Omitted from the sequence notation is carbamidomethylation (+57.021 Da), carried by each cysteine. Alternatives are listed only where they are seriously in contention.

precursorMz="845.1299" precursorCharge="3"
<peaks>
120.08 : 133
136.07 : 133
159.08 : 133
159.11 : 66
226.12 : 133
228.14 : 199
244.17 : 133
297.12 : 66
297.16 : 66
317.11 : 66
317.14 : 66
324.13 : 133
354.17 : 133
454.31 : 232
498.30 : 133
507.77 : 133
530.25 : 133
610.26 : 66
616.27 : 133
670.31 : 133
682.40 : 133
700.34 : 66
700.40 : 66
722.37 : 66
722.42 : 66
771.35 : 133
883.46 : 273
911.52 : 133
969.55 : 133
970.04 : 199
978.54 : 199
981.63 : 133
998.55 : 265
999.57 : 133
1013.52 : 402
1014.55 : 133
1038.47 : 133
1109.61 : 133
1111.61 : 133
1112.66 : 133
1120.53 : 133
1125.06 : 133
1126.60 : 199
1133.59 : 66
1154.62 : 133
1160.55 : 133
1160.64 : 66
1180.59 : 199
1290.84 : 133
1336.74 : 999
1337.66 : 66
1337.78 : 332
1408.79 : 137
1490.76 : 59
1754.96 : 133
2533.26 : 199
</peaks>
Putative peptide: QEIIDTLEALAPQISTQEVPIPK
Confidence: strong
Chemical formula: C113H189N27O38 | Backbone bonds with an ion: 8 of 22 | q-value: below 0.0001 | Measured neutral mass: 2532.368 Da | Order not fixed by the main ion series: Q1-T6, L7-A9, P12-I14, T16-Q17, E18-I21, P22-K23
Peak labels: y12 (1336.74) | b9 (1013.52) | y9 (998.55) | b10 (1126.60) | b11-NH3 (1180.59) | y2 (244.17) | b3-NH3 (354.17) | y6 (682.40) | y8 (911.52) | internal APQ (297.16) | b6 (700.34)

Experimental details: Sample details: organism: Schwanniomyces etchellsii; strain: CECT 11406; material: yeast cells. Protease used: trypsin. Which instrument? TripleTOF 6600+.